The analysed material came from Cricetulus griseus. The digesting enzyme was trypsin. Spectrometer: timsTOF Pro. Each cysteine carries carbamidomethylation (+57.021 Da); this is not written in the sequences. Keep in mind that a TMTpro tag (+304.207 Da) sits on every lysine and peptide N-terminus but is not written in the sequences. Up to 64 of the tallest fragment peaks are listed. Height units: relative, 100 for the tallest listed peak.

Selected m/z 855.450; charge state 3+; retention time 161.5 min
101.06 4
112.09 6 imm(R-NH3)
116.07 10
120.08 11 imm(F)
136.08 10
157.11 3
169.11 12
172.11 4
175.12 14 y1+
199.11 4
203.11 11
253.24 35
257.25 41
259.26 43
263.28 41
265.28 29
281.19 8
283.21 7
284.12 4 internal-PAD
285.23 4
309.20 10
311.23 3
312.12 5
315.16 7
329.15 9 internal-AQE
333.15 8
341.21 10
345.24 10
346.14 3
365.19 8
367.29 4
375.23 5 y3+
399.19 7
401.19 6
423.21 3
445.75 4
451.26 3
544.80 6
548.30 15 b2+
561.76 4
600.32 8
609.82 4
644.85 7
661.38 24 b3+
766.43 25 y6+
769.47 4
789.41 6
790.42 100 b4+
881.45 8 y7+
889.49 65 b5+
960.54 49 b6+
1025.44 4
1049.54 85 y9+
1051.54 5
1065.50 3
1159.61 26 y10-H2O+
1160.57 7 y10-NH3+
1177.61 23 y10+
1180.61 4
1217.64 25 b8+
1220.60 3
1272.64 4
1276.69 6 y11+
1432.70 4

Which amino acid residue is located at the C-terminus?
Arginine [R].

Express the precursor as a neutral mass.
Neutral mass = 3 × (m/z − 1.00728) = 2563.328 Da.

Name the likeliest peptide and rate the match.
DQLEVAQEAVQPADIMFSLR [very strong]